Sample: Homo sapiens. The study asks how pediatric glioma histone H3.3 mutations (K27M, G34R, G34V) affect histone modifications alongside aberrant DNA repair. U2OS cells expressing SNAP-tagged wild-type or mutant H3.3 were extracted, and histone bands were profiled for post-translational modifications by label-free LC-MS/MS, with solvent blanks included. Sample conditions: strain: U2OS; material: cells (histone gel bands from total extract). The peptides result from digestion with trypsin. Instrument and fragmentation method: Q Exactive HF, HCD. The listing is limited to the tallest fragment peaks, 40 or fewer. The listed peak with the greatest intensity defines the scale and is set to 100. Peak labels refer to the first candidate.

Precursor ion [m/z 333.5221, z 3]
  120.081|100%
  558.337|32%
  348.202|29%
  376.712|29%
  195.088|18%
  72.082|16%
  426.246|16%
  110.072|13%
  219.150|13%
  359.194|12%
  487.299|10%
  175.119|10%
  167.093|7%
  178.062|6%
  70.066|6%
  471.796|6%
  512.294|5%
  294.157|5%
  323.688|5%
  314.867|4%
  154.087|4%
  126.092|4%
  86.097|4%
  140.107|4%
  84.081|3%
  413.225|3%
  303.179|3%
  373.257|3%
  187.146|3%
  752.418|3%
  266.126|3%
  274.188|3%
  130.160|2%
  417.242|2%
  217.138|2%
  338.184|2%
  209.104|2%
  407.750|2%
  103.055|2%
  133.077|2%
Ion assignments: 175.119 is y1; 303.179 is y2; 487.299 is y3; 558.337 is y4; 348.202 is y5^2; 752.418 is y6; 376.712 is y6^2; 426.246 is y7^2; 219.150 is a2; 167.093 is internal GH-CO; 195.088 is internal GH; 209.104 is internal HA; 266.126 is internal GHA; 294.157 is internal VGH; 72.082 is imm(V); 110.072 is imm(H); 120.081 is imm(F)
Interpretation: FVGHAK(prop)QR 90%
Modified residues: propionylation on K6
Calculated monoisotopic mass: 997.5457 Da
Intensity explained: 78%
Bonds covered: 7 of 7
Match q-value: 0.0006
Observed mass: 997.544 Da
Order taken from the database: none